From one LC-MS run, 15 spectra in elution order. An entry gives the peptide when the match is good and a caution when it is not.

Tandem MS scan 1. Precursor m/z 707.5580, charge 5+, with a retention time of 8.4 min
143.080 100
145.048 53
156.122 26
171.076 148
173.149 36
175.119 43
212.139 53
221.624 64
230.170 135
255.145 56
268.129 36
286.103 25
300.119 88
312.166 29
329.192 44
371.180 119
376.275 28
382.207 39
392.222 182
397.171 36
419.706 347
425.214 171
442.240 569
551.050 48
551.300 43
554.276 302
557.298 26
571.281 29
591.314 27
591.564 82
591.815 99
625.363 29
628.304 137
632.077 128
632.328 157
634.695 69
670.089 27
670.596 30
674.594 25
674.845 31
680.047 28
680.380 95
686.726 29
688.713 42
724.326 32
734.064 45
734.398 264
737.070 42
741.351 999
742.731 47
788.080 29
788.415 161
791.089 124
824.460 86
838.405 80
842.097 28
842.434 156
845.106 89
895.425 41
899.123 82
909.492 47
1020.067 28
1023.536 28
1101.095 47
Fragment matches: 143.080 [int. P[Oxidation]G-CO], 171.076 [int. P[Oxidation]G], 175.119 [y_1], 221.624 [y_4 2+], 230.170 [cleaved tag], 255.145 [y_2-NH3], 268.129 [int. P[Oxidation]GP], 300.119 [int. EGP[Oxidation]], 312.166 [y_3-NH3], 329.192 [y_3], 371.180 [y_7 2+], 397.171 [int. P[Oxidation]GPE], 419.706 [y_8 2+], 425.214 [y_4-NH3], 442.240 [y_4], 724.326 [y_7-NH3], 741.351 [y_7], 838.405 [y_8], 895.425 [y_9]
Peptide call: [TMT6plex]-GEK[TMT6plex]GERGFP[Oxidation]GLEGHP[Oxidation]GLP[Oxidation]GFP[Oxidation]GPEGP[Oxidation]P[Oxidation]GPR (0.20); [TMT6plex]-GEK[TMT6plex]GERGFP[Oxidation]GLEGHP[Oxidation]GLP[Oxidation]GFP[Oxidation]GP[Oxidation]EGPP[Oxidation]GPR (0.10)
Positional isomers that this scan does not fully resolve.
Precursor neutral mass: 3532.754 Da

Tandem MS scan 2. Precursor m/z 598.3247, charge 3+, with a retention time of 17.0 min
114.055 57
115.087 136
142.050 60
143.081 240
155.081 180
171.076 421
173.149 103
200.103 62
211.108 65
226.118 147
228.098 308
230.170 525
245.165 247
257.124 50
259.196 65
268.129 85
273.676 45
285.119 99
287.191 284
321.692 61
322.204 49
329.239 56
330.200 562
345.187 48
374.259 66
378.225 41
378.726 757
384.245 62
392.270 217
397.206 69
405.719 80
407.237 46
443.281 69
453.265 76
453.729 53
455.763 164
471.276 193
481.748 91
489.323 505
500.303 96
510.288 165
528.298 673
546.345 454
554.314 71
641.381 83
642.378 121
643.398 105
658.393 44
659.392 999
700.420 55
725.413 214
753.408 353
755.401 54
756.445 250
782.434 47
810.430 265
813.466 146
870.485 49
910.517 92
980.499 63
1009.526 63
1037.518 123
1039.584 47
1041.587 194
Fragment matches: 143.081 [int. GP[Oxidation]-CO], 155.081 [int. GP], 171.076 [int. GP[Oxidation]], 211.108 [int. PP[Oxidation]], 226.118 [int. PQ], 228.098 [int. GP[Oxidation]G], 230.170 [cleaved tag], 245.165 [y_2 2+], 259.196 [a_1], 268.129 [int. GPP[Oxidation]], 273.676 [y_3 2+], 285.119 [int. GP[Oxidation]GG], 287.191 [b_1], 330.200 [y_4 2+], 378.726 [y_5 2+], 384.245 [b_2], 407.237 [y_6 2+], 443.281 [a_3], 453.265 [b_3-H2O], 471.276 [b_3], 489.323 [y_2], 500.303 [a_4], 510.288 [b_4-H2O], 528.298 [b_4], 546.345 [y_3], 641.381 [y_4-H2O], 659.392 [y_4], 725.413 [a_6], 753.408 [b_6], 756.445 [y_5], 782.434 [a_7], 810.430 [b_7], 813.466 [y_6], 870.485 [y_7], 980.499 [b_9], 1009.526 [a_10], 1037.518 [b_10]
Peptide call: [TMT6plex]-GPSGPQGP[Oxidation]GGPP[Oxidation]GP[Oxidation]K[TMT6plex] (0.75)
Precursor neutral mass: 1791.952 Da

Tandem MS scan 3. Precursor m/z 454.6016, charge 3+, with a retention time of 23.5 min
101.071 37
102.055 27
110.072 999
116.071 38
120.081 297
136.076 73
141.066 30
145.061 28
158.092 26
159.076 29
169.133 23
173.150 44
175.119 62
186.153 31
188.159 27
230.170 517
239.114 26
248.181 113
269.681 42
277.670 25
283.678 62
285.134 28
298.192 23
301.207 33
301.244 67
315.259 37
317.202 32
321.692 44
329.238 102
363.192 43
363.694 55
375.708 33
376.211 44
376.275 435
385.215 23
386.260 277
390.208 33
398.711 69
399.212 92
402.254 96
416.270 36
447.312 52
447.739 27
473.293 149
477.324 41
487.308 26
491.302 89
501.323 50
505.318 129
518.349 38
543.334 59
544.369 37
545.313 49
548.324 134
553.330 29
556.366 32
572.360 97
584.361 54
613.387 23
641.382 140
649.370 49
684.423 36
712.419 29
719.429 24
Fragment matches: 230.170 [cleaved tag], 301.244 [a_1], 329.238 [b_1], 376.275 [y_1], 386.260 [b_2], 473.293 [y_2-H2O], 491.302 [y_2], 548.324 [y_3], 556.366 [a_4], 584.361 [b_4], 613.387 [a_5], 641.382 [b_5], 649.370 [y_4], 684.423 [a_6], 712.419 [b_6]
Peptide call: [TMT6plex]-VGPTGATGDK[TMT6plex] via the M+1 peak (0.99)
Modified residues: a TMT 6/10/11-plex tag on the N-terminus and a TMT 6/10/11-plex tag on K10 | Molecular formula: C53[13C]8H103N13[15N]2O19 | Calculated mass: 1359.7764 Da | Precursor neutral mass: 1360.783 Da (M+1 peak)

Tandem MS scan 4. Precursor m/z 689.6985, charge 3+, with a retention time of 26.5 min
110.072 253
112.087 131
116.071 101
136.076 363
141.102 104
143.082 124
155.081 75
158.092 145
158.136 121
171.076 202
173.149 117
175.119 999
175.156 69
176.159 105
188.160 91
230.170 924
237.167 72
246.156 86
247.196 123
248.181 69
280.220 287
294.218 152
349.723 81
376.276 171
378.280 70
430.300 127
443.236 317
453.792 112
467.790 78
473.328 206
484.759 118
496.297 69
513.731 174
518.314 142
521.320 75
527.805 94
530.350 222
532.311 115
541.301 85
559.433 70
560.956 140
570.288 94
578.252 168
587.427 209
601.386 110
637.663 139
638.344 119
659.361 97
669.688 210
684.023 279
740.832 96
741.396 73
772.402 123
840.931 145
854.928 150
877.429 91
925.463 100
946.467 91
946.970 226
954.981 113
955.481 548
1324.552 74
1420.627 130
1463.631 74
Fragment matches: 110.072 [imm(H)], 112.087 [imm(R-NH3)], 136.076 [imm(Y)], 158.092 [y_1-NH3], 175.119 [y_1], 230.170 [cleaved tag], 246.156 [y_2], 294.218 [b_1 2+], 496.297 [y_4], 532.311 [b_5 2+], 559.433 [a_1], 578.252 [y_9 2+], 587.427 [b_1], 684.023 [parent-NH3 3+], 740.832 [y_12 2+], 854.928 [b_10 2+], 1463.631 [y_12-NH3]
Peptide call: [TMT6plex]-K[TMT6plex]PVEEYANC[Carbamidomethyl]HLAR, carrying a sodium ion in place of a proton (+21.982 Da) at an undetermined site (0.90)
Precursor neutral mass: 2066.074 Da

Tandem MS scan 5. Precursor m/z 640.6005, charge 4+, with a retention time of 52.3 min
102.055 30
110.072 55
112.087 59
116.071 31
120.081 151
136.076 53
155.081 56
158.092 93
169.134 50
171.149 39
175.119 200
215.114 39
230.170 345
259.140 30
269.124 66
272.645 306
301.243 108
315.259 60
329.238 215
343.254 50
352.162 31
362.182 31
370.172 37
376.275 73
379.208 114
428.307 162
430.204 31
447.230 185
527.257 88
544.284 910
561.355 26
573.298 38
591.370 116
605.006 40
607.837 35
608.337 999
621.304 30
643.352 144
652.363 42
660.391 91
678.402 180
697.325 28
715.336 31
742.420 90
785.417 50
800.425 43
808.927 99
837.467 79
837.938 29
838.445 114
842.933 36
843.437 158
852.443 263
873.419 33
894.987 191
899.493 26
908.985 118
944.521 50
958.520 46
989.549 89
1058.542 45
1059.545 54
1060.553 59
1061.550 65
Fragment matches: 102.055 [imm(E)], 112.087 [imm(R-NH3)], 136.076 [imm(Y)], 155.081 [int. PG], 158.092 [y_1-NH3], 175.119 [y_1], 215.114 [y_4-H2O 2+], 230.170 [cleaved tag], 259.140 [y_2-NH3], 269.124 [int. PGN], 272.645 [y_5 2+], 301.243 [a_1], 329.238 [b_1], 370.172 [int. PGNT], 428.307 [b_2], 430.204 [y_4-NH3], 447.230 [y_4], 527.257 [y_5-NH3], 544.284 [y_5], 591.370 [b_3], 643.352 [y_6], 652.363 [b_10 2+], 660.391 [b_4-H2O], 678.402 [b_4], 742.420 [y_7], 785.417 [y_15 2+], 808.927 [b_13 2+], 842.933 [y_16 2+], 843.437 [b_14-H2O 2+], 852.443 [b_14 2+], 908.985 [b_15 2+], 958.520 [b_16 2+], 989.549 [b_7]
Peptide call: [TMT6plex]-VVYSPVDGTRPSESIVVPGNTR via the M+1 peak (0.99)
Modified residues: a TMT 6/10/11-plex tag on the N-terminus | Molecular formula: C109[13C]4H185N30[15N]O36 | Calculated mass: 2557.3703 Da | Precursor neutral mass: 2558.373 Da (M+1 peak)

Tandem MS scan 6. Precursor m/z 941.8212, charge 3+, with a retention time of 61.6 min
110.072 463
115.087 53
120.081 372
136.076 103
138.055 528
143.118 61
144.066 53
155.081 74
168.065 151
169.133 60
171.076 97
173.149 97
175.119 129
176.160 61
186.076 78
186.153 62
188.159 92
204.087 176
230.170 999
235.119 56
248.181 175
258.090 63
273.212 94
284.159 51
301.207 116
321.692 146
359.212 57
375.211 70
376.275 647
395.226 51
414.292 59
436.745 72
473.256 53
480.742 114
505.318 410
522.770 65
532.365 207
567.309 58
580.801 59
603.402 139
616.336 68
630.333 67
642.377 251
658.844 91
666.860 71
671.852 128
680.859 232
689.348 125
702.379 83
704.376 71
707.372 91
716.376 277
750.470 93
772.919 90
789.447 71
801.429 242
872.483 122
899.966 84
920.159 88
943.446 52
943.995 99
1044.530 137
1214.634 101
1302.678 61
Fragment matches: 110.072 [imm(H)], 120.081 [imm(F)], 230.170 [cleaved tag], 273.212 [a_1], 301.207 [b_1], 321.692 [y_3 2+], 376.275 [y_1], 395.226 [y_4 2+], 414.292 [b_2], 480.742 [b_6 2+], 505.318 [y_2], 580.801 [b_8 2+], 630.333 [b_9 2+], 642.377 [y_3], 671.852 [b_10-H2O 2+], 680.859 [b_10 2+], 689.348 [b_4], 707.372 [b_11-H2O 2+], 716.376 [b_11 2+], 772.919 [b_12 2+], 789.447 [y_4], 801.429 [b_13 2+], 872.483 [y_5-CH4SO], 920.159 [parent-CH4SO 3+], 943.446 [b_6-NH3], 943.995 [b_16 2+], 1044.530 [y_7-CH4SO], 1214.634 [y_9-CH4SO]
Peptide call: [TMT6plex]-ALC[Carbamidomethyl]DRDVTVTAIGIGDM[Oxidation]FHEK[TMT6plex] via the M+1 peak (0.99)
Modified residues: a TMT 6/10/11-plex tag on the N-terminus, carbamidomethylation on C3, oxidation on M17 and a TMT 6/10/11-plex tag on K21 | Molecular formula: C116[13C]8H202N30[15N]2O38S2 | Calculated mass: 2821.4508 Da | Precursor neutral mass: 2822.442 Da (M+1 peak)

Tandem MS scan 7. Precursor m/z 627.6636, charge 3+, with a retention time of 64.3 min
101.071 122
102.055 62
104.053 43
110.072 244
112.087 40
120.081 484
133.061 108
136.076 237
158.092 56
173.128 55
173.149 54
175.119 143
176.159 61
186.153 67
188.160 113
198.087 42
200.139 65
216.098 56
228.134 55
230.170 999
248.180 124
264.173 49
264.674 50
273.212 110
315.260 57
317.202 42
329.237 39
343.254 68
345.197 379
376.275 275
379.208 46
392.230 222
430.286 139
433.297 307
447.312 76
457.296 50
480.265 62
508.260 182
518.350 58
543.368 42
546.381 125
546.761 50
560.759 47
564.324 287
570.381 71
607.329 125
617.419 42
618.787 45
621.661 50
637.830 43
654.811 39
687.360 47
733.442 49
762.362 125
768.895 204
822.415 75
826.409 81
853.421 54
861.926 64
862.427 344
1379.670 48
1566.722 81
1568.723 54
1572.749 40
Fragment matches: 101.071 [imm(Q)], 120.081 [imm(F)], 136.076 [imm(Y)], 198.087 [int. GSA-H2O], 216.098 [int. GSA], 230.170 [cleaved tag], 317.202 [a_1], 345.197 [b_1], 376.275 [y_1], 433.297 [y_2], 480.265 [a_2], 508.260 [b_2], 546.381 [y_3], 607.329 [b_3], 617.419 [y_4], 621.661 [parent-H2O 3+], 637.830 [y_10 2+], 687.360 [y_11 2+], 768.895 [y_12 2+], 822.415 [b_5]
Peptide call: [TMT6plex]-DYVSQFEGSALGK[TMT6plex] + a sodium ion in place of a proton (+21.982 Da) (site open) (0.90)
Precursor neutral mass: 1879.969 Da

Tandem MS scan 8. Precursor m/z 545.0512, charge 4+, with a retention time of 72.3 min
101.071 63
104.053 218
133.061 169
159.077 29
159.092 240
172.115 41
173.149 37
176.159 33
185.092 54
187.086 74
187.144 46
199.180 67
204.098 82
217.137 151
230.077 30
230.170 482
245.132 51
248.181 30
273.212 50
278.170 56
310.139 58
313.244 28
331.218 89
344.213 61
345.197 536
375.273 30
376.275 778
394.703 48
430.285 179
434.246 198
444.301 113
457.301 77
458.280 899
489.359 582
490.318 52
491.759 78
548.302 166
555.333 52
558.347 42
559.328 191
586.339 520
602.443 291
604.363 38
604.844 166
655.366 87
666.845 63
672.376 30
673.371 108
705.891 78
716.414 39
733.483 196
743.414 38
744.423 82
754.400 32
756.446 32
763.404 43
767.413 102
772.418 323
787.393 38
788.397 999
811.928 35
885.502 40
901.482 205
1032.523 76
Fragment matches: 101.071 [imm(Q)], 230.170 [cleaved tag], 310.139 [int. PPD], 345.197 [b_1], 376.275 [y_1], 430.285 [a_2], 458.280 [b_2], 490.318 [y_2], 491.759 [y_6 2+], 548.302 [y_7 2+], 555.333 [b_3], 604.363 [y_3], 604.844 [y_8 2+], 655.366 [y_9 2+], 705.891 [y_10 2+], 754.400 [y_11-H2O 2+], 763.404 [y_11 2+], 767.413 [b_5], 811.928 [y_12 2+]
Peptide call: [TMT6plex]-DLPPDTTLLDLQNNK[TMT6plex], carrying a sodium ion in place of a proton (+21.982 Da) at an undetermined site (0.90)
Precursor neutral mass: 2176.176 Da

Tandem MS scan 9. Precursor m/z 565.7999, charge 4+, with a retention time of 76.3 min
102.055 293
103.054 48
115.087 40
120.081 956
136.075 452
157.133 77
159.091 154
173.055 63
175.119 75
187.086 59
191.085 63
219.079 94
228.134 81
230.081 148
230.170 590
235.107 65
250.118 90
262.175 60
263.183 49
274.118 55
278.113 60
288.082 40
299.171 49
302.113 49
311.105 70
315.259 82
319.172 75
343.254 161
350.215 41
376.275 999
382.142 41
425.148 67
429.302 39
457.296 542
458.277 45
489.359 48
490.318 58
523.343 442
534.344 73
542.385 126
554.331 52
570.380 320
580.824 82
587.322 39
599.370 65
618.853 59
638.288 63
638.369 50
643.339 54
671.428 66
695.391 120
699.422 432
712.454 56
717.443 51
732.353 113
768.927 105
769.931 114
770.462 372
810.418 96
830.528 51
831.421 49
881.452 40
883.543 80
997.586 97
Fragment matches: 102.055 [imm(E)], 120.081 [imm(F)], 136.075 [imm(Y)], 173.055 [int. DG], 191.085 [int. M[Oxidation]A-CO], 219.079 [int. M[Oxidation]A], 228.134 [int. NL], 230.170 [cleaved tag], 250.118 [int. NY-CO], 262.175 [y_2 2+], 278.113 [int. NY], 288.082 [int. DGD], 299.171 [int. AIN], 311.105 [int. YM[Oxidation]], 315.259 [a_1], 343.254 [b_1], 376.275 [y_1], 382.142 [int. YM[Oxidation]A], 425.148 [int. NYM[Oxidation]], 429.302 [a_2], 457.296 [b_2], 523.343 [y_2], 542.385 [a_3], 570.380 [b_3], 638.369 [y_3], 671.428 [a_4], 695.391 [y_4], 699.422 [b_4], 770.462 [b_5], 810.418 [y_5], 881.452 [y_6], 883.543 [b_6], 997.586 [b_7]
Peptide call: [TMT6plex]-LNLEAINYM[Oxidation]AADGDFK[TMT6plex] via the M+1 peak (0.99)
Modified residues: a TMT 6/10/11-plex tag on the N-terminus, oxidation on M9 and a TMT 6/10/11-plex tag on K16 | Molecular formula: C95[13C]8H161N21[15N]2O31S | Calculated mass: 2258.1659 Da | Precursor neutral mass: 2259.170 Da (M+1 peak)

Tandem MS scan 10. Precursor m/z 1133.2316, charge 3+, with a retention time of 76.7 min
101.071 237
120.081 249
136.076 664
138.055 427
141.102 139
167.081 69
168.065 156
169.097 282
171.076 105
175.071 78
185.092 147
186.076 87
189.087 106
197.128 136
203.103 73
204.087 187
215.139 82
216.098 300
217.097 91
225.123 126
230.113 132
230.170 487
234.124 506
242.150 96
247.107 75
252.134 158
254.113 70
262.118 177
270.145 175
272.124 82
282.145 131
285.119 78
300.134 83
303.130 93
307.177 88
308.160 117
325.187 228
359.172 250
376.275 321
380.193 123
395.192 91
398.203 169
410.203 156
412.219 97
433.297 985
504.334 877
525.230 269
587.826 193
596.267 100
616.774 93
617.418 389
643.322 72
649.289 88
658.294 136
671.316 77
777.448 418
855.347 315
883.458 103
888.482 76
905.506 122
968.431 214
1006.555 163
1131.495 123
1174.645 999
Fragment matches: 101.071 [imm(Q)], 120.081 [imm(F)], 136.076 [imm(Y)], 141.102 [int. PA-CO], 167.081 [int. PS-H2O], 169.097 [int. PA], 171.076 [int. TS-H2O], 175.071 [int. SS], 185.092 [int. PS], 189.087 [int. TS], 197.128 [int. LT-H2O], 203.103 [int. TT], 215.139 [int. LT], 216.098 [int. SQ], 230.113 [int. TQ], 230.170 [cleaved tag], 234.124 [a_2], 242.150 [int. QL], 252.134 [int. PAT-H2O], 262.118 [b_2], 270.145 [int. PAT], 282.145 [int. PPS], 285.119 [int. SSQ-H2O], 303.130 [int. SSQ], 359.172 [b_3], 376.275 [y_1], 398.203 [int. PATQ], 410.203 [int. PPSQ], 433.297 [y_2], 504.334 [y_3], 525.230 [int. PPSQD], 587.826 [y_9 2+], 596.267 [int. PPSQDA], 617.418 [y_4], 643.322 [a_6], 671.316 [b_6], 777.448 [y_5], 888.482 [y_6-NH3], 905.506 [y_6], 1006.555 [y_7], 1174.645 [y_9]
Peptide call: NFPPSQDASGDLYTTSSQLTLPATQC[Carbamidomethyl]LAGK[TMT6plex] (0.90)
Modified residues: carbamidomethylation on C26 and a TMT 6/10/11-plex tag on K30 | Molecular formula: C144[13C]4H234N37[15N]O51S | Calculated mass: 3396.6710 Da | Precursor neutral mass: 3396.673 Da

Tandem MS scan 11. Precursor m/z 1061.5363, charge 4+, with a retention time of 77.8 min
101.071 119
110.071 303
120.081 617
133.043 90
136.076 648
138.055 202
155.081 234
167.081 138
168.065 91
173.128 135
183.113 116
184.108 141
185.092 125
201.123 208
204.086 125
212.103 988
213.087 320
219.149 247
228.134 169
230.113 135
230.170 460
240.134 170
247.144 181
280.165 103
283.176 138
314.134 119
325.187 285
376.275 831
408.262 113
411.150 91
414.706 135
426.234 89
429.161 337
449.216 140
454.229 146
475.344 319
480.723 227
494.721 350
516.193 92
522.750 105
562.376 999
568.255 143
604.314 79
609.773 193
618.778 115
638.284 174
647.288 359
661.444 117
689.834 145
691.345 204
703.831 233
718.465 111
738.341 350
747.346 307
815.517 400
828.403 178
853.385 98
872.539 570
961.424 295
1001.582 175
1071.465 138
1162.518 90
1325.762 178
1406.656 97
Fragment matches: 101.071 [imm(Q)], 110.071 [imm(H)], 120.081 [imm(F)], 133.043 [imm(C(cam))], 136.076 [imm(Y)], 155.081 [int. GP], 167.081 [int. SP-H2O], 173.128 [int. LS-CO], 183.113 [int. LS-H2O], 184.108 [int. PN-CO], 185.092 [int. SP], 201.123 [int. LS], 212.103 [int. PN], 213.087 [int. PD], 219.149 [int. VF-CO], 228.134 [int. VQ], 230.113 [int. QT], 230.170 [cleaved tag], 247.144 [int. VF], 314.134 [int. PDT], 325.187 [int. PNL], 376.275 [y_1], 408.262 [y_6 2+], 414.706 [b_6 2+], 426.234 [int. VQTP], 429.161 [int. PDTD], 454.229 [int. PNLE], 475.344 [y_2], 494.721 [b_7 2+], 562.376 [y_3], 568.255 [b_8 2+], 604.314 [b_4], 609.773 [b_9-H2O 2+], 618.778 [b_9 2+], 638.284 [b_10-H2O 2+], 647.288 [b_10 2+], 661.444 [y_4], 691.345 [b_5], 703.831 [b_11 2+], 718.465 [y_5], 738.341 [b_12-H2O 2+], 747.346 [b_12 2+], 815.517 [y_6], 828.403 [b_6], 853.385 [b_14 2+], 872.539 [y_7], 961.424 [b_16 2+], 1001.582 [y_8], 1071.465 [b_18 2+], 1162.518 [b_20-H2O 2+], 1325.762 [y_11], 1406.656 [b_11]
Peptide call: [TMT6plex]-GSETSHC[Carbamidomethyl]FTGLSPDTDYGVTVFVQTPNLEGPGVSVK[TMT6plex] via the M+2 peak (0.98)
Modified residues: a TMT 6/10/11-plex tag on the N-terminus, carbamidomethylation on C7 and a TMT 6/10/11-plex tag on K36 | Molecular formula: C181[13C]8H292N44[15N]2O62S | Calculated mass: 4240.1040 Da | Precursor neutral mass: 4242.116 Da (M+2 peak)

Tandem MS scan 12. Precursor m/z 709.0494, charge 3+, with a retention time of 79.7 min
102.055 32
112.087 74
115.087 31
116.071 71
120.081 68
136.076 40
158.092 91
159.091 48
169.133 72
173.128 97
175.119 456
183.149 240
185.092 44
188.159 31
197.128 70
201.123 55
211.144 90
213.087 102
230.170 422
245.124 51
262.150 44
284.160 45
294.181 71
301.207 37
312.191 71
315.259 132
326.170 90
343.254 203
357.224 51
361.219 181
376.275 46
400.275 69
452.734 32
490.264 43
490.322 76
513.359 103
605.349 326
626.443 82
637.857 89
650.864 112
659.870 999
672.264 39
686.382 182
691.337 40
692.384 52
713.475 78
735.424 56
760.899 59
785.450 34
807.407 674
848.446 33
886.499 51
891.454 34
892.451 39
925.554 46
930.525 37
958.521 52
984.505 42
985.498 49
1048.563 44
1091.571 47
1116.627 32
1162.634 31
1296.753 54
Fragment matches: 102.055 [imm(E)], 112.087 [imm(R-NH3)], 120.081 [imm(F)], 158.092 [y_1-NH3], 175.119 [y_1], 230.170 [cleaved tag], 245.124 [y_2-NH3], 262.150 [y_2], 294.181 [int. PIT-H2O], 312.191 [int. PIT], 315.259 [a_1], 326.170 [int. PVE], 343.254 [b_1], 361.219 [y_3], 490.264 [y_4], 490.322 [b_2], 605.349 [b_3], 686.382 [y_6], 692.384 [b_4], 760.899 [y_14 2+], 785.450 [y_7], 886.499 [y_8], 1296.753 [y_12]
Peptide call: [TMT6plex]-LFDSDPITVTVPVEVSR plus a sodium ion in place of a proton (+21.982 Da), site not determined (0.90)
Precursor neutral mass: 2124.126 Da

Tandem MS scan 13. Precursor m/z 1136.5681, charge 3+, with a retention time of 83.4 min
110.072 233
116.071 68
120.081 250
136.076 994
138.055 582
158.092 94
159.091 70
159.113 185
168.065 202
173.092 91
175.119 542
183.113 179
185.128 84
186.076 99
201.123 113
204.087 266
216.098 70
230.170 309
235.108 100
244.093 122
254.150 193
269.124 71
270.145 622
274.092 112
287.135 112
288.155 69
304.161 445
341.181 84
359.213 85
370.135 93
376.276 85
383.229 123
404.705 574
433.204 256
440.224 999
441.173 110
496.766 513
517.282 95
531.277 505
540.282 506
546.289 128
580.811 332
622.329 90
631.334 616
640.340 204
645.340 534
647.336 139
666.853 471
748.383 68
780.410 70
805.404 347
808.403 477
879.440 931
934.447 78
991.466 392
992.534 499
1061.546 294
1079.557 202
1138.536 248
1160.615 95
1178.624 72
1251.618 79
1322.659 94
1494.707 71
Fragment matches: 120.081 [imm(F)], 136.076 [imm(Y)], 158.092 [y_1-NH3], 173.092 [int. TA], 175.119 [y_1], 183.113 [int. LS-H2O], 185.128 [int. AL], 201.123 [int. LS], 216.098 [int. ASG], 230.170 [cleaved tag], 235.108 [int. YA], 244.093 [int. AGD], 270.145 [int. SVT-H2O], 287.135 [y_2-NH3], 288.155 [int. SVT], 304.161 [y_2], 359.213 [b_1], 433.204 [y_3], 517.282 [b_3], 546.289 [y_4], 645.340 [b_4], 647.336 [y_5], 748.383 [y_6], 780.410 [a_5], 805.404 [y_7], 808.403 [b_5], 879.440 [b_6], 934.447 [y_8], 991.466 [y_9], 1061.546 [b_8-H2O], 1079.557 [b_8], 1138.536 [y_10], 1160.615 [b_9-H2O], 1178.624 [b_9], 1251.618 [y_11], 1322.659 [y_12], 1494.707 [y_14]
Peptide call: [TMT6plex]-EGTQYALSVTALYASGAGDALFGEGTTLEER via the M+1 peak (0.99)
Modified residues: a TMT 6/10/11-plex tag on the N-terminus | Molecular formula: C146[13C]4H233N36[15N]O53 | Calculated mass: 3405.6779 Da | Precursor neutral mass: 3406.682 Da (M+1 peak)

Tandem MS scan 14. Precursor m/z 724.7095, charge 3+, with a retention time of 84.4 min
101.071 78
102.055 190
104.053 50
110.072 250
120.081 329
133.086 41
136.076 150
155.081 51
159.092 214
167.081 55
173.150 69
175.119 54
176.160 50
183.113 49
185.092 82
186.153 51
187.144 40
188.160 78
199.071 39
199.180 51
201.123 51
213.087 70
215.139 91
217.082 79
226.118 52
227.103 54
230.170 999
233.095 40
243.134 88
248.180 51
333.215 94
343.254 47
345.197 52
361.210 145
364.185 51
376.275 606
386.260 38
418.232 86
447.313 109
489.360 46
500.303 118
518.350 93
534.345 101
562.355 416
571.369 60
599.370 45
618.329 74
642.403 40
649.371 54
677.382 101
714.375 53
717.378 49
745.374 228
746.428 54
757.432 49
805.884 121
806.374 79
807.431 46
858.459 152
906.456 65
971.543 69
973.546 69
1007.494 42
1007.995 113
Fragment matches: 102.055 [imm(E)], 104.053 [imm(M)], 159.092 [imm(W)], 230.170 [cleaved tag], 333.215 [a_1], 361.210 [b_1], 376.275 [y_1], 418.232 [b_2], 562.355 [y_2], 677.382 [y_3], 714.375 [y_9 2+], 717.378 [a_5], 745.374 [b_5], 858.459 [b_6], 906.456 [y_13 2+], 971.543 [b_7]
Peptide call: [TMT6plex]-MGPTELLIEMEDWK[TMT6plex] with a sodium ion in place of a proton (+21.982 Da) (unlocalised) (0.90)
Precursor neutral mass: 2171.107 Da

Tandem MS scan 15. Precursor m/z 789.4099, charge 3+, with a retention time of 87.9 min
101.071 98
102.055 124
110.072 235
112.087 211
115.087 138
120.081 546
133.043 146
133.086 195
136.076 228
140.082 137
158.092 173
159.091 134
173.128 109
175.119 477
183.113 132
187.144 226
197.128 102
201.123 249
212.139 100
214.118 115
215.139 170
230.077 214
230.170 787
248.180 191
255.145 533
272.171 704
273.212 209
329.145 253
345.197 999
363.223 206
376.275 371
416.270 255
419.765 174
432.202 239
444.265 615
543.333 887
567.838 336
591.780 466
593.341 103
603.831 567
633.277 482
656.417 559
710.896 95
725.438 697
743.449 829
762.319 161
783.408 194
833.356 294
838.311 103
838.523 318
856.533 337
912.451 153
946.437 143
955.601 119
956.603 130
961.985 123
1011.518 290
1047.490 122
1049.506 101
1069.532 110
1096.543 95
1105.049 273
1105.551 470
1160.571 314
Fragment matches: 102.055 [imm(E)], 112.087 [imm(R-NH3)], 133.043 [imm(C(cam))], 158.092 [y_1-NH3], 173.128 [int. LS-CO], 175.119 [y_1], 183.113 [int. LS-H2O], 187.144 [int. LT-CO], 197.128 [int. LT-H2O], 201.123 [int. LS], 214.118 [int. VN], 215.139 [int. LT], 230.170 [cleaved tag], 255.145 [y_2-NH3], 272.171 [y_2], 345.197 [b_1], 416.270 [a_2], 432.202 [y_3], 444.265 [b_2], 543.333 [b_3], 633.277 [y_5], 656.417 [b_4], 725.438 [b_5-H2O], 743.449 [b_5], 762.319 [y_6], 783.408 [parent-H2O 3+], 833.356 [y_7], 838.523 [b_6-H2O], 856.533 [b_6], 912.451 [y_16 2+], 946.437 [y_8], 955.601 [b_7], 956.603 [b_7 M+1], 961.985 [y_17 2+], 1011.518 [y_18 2+], 1047.490 [y_9], 1160.571 [y_10]
Peptide call: [TMT6plex]-DVVLSIVNDLTIAESNC[Carbamidomethyl]PR with a sodium ion in place of a proton (+21.982 Da) (unlocalised) (0.90)
Precursor neutral mass: 2365.208 Da

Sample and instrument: The biological source of the sample is Homo sapiens. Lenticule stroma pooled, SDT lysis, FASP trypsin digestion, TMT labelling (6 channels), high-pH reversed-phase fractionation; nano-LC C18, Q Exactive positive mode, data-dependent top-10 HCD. The sample: run type: fraction series; material: corneal stroma tissue (surgical lenticule); clinical group: myopia; tmt channels: low myopia (3 pools) and high myopia (3 pools); fraction: fraction 8. Protease: trypsin. The spectra come from Q Exactive, and fragmentation was by HCD.